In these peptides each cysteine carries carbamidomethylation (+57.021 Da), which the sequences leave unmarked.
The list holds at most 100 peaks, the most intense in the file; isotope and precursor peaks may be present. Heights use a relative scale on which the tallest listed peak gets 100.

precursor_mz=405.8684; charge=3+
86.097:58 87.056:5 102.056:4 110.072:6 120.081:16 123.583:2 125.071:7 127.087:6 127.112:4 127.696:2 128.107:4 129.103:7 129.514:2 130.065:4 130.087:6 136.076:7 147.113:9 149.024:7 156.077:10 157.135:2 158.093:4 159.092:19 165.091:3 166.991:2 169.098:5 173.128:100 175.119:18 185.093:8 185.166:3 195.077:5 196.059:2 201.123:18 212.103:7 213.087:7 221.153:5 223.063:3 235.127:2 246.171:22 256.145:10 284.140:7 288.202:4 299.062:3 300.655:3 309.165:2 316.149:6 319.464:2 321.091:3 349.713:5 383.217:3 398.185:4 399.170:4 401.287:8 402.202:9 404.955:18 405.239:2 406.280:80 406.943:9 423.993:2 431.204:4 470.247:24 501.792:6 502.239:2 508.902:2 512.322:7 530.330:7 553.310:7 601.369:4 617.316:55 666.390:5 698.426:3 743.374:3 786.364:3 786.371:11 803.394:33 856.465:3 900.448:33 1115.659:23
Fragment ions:
m/z 175.119: y1 +R
m/z 123.583: y2^2 +A
m/z 383.217: y3 +H
m/z 470.247: y4 +S
m/z 617.316: y5 +F
m/z 309.165: y5^2
m/z 803.394: y6 +W
m/z 402.202: y6^2
m/z 900.448: y7 +P
m/z 201.123: b2 +SL
m/z 316.149: b3 +D
m/z 158.093: y1-17
m/z 786.371: y6-17
m/z 173.128: a2
m/z 185.093: int DP-28
m/z 213.087: int DP
m/z 256.145: int PW-28
m/z 284.140: int PW
m/z 86.097: immonium L/I
m/z 110.072: immonium H
m/z 120.081: immonium F
m/z 159.092: immonium W
Proposed peptide: SLDPWFSHAR
Certainty: secure
Could also be: none in contention
Theoretical neutral mass: 1214.5833 Da; Explained intensity: 55%; Backbone bonds with an ion: 8 of 9; Residues the ladder does not order: S1-L2

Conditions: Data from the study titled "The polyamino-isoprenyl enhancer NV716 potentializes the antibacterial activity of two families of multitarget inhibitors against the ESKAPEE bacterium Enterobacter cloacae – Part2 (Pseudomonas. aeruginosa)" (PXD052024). organism=Pseudomonas aeruginosa BWHPSA046. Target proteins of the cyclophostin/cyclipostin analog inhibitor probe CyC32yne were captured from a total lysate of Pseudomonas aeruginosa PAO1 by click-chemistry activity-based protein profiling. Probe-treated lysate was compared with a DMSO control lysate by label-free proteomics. The digestion used trypsin. Data acquired on Q Exactive Plus. Fragments with a clear isotope pattern were recalculated as singly charged ions.